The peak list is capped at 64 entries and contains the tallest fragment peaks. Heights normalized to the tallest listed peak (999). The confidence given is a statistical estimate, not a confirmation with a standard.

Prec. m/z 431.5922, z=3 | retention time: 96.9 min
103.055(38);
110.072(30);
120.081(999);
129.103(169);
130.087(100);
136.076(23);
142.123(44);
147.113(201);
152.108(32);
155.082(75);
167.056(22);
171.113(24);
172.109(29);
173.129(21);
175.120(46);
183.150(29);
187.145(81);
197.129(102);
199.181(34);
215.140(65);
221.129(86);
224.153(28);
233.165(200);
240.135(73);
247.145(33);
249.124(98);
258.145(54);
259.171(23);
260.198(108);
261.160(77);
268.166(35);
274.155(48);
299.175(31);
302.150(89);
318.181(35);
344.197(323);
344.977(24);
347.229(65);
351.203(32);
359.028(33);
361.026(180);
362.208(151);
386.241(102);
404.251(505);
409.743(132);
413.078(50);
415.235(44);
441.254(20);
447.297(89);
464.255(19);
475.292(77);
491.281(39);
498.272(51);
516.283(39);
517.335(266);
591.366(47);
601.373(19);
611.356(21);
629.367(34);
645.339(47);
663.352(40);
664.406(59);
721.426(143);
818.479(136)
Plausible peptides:
  LTFIPGFIGSLK (prob. 0.99)
Modified residues: none; Error: +0.6 ppm; Matched intensity: 81%; Cleavages seen: 10 of 11; Source protein: Erbin (ERBIN, Q96RT1); Position in protein: 219-230; Organism: Homo sapiens; Order not shown by the fragments: L1-T2
Fragment ions:
imm(F)	120.081
y4	404.251
b3-H2O	344.197
y5	517.335
y1	147.113
FI-CO internal	233.165
y1-H2O	129.103
b3	362.208
y7	721.426
y8	818.479
y8++	409.743
y2	260.198
b2-H2O	197.129
y4-H2O	386.241
y1-NH3	130.087
TF internal	249.124
a4	447.297
PGF internal	302.150
TF-CO internal	221.129
a2	187.145
FI internal	261.160
b4	475.292
PG internal	155.082
IGS-H2O internal	240.135
y3	347.229
b2	215.140
y6	664.406
IGS internal	258.145
FIPG internal	415.235
GFI internal	318.181
IPG internal	268.166
b6	629.367
IG internal	171.113
y5++	259.171
b6-H2O	611.356
a6	601.373

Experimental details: Taxon: Homo sapiens. Experimental condition: material: bladder tissue; method: LC-MS/MS, Q Exactive HF. Digestion: trypsin. Fragmentation = HCD.